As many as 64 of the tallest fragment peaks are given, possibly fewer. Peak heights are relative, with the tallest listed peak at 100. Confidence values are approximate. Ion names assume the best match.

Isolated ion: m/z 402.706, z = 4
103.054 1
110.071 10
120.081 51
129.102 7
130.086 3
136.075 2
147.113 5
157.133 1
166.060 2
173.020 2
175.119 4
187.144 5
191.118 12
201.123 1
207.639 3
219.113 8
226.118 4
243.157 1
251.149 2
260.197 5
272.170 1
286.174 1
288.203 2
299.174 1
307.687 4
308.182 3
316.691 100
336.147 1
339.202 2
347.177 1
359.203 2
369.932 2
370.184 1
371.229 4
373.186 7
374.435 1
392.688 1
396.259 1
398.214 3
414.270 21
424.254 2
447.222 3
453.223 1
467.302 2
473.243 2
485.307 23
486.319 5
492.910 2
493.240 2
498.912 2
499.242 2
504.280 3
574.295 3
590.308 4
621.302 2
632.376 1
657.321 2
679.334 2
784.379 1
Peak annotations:
- 120.08: immonium F
- 110.07: immonium H
- 175.12: y1
- 398.21: b3
- 574.30: y5
- 499.24: y12+++ 13C
- 473.24: y4
- 679.33: y11++
- 498.91: y12+++
- 251.15: b2
- 359.20: y3
- 374.44: y12++++
- 392.69: b6++
- 784.38: b6
- 272.17: y2
- 347.18: y6-H2O++
- 453.22: y11+++
Call: IHFDRDLHTNSPR (99%)
PTMs: none | Intensity explained: 25% | Bonds covered: 9 of 12 | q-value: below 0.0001 | Residues whose order the peaks leave open: D4-D6, L7-H8

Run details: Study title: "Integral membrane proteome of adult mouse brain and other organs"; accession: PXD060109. The sample was obtained from Mus musculus. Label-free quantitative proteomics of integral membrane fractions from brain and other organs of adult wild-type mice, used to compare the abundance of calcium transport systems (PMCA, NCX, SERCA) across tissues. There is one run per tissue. The sample: genotype: wild type; material: spleen; extract: integral membrane fraction (carbonate-extracted); time: adult. Digestion was done with trypsin.